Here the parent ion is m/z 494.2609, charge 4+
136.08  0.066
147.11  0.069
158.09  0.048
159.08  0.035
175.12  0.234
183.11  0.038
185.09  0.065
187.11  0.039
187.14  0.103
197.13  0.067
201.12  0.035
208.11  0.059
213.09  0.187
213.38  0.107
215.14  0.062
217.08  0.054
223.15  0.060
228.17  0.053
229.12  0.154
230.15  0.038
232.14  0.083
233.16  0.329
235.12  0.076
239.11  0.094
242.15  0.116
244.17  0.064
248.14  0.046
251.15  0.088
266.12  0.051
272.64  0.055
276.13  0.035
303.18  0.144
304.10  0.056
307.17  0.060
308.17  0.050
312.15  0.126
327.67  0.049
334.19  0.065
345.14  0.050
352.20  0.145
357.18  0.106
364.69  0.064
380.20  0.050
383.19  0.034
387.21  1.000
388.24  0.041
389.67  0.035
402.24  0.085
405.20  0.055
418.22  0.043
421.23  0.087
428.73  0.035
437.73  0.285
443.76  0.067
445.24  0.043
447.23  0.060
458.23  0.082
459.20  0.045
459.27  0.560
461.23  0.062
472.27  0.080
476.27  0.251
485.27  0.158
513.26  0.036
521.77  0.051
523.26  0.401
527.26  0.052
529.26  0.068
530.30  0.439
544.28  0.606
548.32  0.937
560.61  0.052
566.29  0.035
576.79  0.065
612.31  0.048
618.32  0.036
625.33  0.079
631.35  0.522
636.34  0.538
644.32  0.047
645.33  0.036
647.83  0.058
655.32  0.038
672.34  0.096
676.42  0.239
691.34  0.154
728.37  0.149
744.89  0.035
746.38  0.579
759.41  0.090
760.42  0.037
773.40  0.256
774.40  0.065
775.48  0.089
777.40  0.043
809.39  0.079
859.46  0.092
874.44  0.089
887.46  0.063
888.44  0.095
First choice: FIQPHAQVMIHQPSGGAR
Confidence: 99%
Also possible: none found
Monoisotopic mass: 1973.0054 Da | Mass error: +4.6 ppm | Matched intensity: 16% | Bond coverage: 11 of 17 | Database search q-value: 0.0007 | Measured neutral mass: 1973.014 Da
Marked peaks: y(6) = 544.28, a(2) = 233.16, y(1) = 175.12, y(3) = 303.18, y(7) = 672.34, y(8) = 809.39, y(15)+++ = 529.26, y(11)++ = 576.79, y(5) = 447.23, y(8)++ = 405.20, y(6)++ = 272.64, y(10)++ = 527.26, y(9)+++ = 308.17, y(7)-H2O++ = 327.67, y(1)-NH3 = 158.09, y(7)-NH3 = 655.32, y(14)++ = 744.89

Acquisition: The origin of the sample is Maribacter sp. MAR_2009_72. Experimental condition: strain: MAR_2009_72 (DSM 29384); material: cells; medium: HaHa_100V with 0.3 g/L casamino acids; treatment: galactose; dose: 2 g/L; time: harvest at OD600 0.25. For digestion, trypsin was used. MS instrument: Q Exactive HF | fragmentation: HCD.